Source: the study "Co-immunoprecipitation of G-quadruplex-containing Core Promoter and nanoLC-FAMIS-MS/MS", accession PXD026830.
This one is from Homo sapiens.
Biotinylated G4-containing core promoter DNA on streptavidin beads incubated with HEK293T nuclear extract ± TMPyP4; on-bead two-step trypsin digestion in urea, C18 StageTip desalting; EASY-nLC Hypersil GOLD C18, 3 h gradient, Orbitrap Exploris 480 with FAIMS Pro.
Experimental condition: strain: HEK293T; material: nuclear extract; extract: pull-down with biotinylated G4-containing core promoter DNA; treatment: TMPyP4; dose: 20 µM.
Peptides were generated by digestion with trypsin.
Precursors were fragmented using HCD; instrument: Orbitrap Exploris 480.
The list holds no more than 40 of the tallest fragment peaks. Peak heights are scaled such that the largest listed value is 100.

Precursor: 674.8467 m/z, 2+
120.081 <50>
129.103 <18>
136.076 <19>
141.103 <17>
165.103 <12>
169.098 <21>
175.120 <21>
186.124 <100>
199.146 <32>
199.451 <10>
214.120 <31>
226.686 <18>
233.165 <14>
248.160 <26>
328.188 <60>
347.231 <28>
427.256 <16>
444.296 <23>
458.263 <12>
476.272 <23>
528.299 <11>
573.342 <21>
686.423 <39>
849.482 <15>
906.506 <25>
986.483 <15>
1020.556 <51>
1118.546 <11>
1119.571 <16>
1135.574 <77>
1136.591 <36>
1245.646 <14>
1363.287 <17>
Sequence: NVDNGYLEGLVR [99%]
Formula: C58H93N17O20 | Calculated monoisotopic mass: 1347.6783 Da | Precursor mass error: +0.4 ppm | Share of listed intensity explained: 48% | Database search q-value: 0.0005 | Taxon: Homo sapiens | Measured neutral mass: 1347.679 Da | Specificity: one end was not made by the enzyme
Annotated peaks: 136.08 -> imm. Y | 175.12 -> y1 | 186.12 -> a2 | 214.12 -> b2 | 444.30 -> y4 | 573.34 -> y5 | 686.42 -> y6 | 849.48 -> y7 | 906.51 -> y8 | 1020.56 -> y9 | 1118.55 -> y10-NH3 | 1135.57 -> y10